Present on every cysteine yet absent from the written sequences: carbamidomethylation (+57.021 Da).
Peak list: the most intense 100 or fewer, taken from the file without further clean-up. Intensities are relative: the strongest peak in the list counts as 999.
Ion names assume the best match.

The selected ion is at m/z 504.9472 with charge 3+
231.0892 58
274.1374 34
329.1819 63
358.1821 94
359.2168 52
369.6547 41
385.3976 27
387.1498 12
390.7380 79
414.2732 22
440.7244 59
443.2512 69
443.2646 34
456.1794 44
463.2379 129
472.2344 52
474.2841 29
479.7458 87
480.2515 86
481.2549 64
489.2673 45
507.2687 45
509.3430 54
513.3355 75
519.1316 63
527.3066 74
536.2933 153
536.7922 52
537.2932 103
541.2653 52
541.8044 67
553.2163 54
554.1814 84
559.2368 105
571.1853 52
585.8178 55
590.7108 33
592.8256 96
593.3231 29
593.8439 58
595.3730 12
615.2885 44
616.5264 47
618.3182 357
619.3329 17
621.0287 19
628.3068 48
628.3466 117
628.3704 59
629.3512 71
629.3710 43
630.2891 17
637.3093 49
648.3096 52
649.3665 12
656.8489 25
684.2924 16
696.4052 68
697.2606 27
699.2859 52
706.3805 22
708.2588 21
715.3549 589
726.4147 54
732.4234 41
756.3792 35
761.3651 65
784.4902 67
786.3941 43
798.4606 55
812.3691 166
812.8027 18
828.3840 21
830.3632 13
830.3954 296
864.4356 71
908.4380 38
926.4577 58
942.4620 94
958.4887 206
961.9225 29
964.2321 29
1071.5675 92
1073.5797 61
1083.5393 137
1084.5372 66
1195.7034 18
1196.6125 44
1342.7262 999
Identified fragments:
* 329.1819 = b4
* 358.1821 = y6^2+
* 390.7380 = b8-H2O^2+
* 472.2344 = y4-NH3
* 479.7458 = y8^2+
* 480.2515 = y8^2+ isotope
* 489.2673 = y4
* 536.2933 = y9^2+
* 536.7922 = y9^2+ isotope
* 592.8256 = y10^2+
* 593.3231 = y10^2+ isotope
* 618.3182 = y5
* 619.3329 = y11-H2O^2+
* 628.3466 = y11^2+
* 715.3549 = y6
* 798.4606 = b8
* 812.3691 = y7-H2O
* 830.3954 = y7
* 958.4887 = y8
* 1071.5675 = y9
* 1342.7262 = y12
First choice: GLSALLKDPENDIK (very high, 99%)
Modifications: none | Chemical formula: C66H113N17O23 | Mass error: +0.2 ppm | Explained intensity: 53% | Protein match: Chromosome partitioning protein, ParB family (SAMN05444388_103186, A0A1M7DPR8) | Position in protein: 13-26 | Species: Flavobacterium johnsoniae | Neutral mass: 1511.820 Da

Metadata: Source species: Flavobacterium johnsoniae. Experimental condition: medium: CYE medium. Enzyme: trypsin. Which instrument? timsTOF Pro.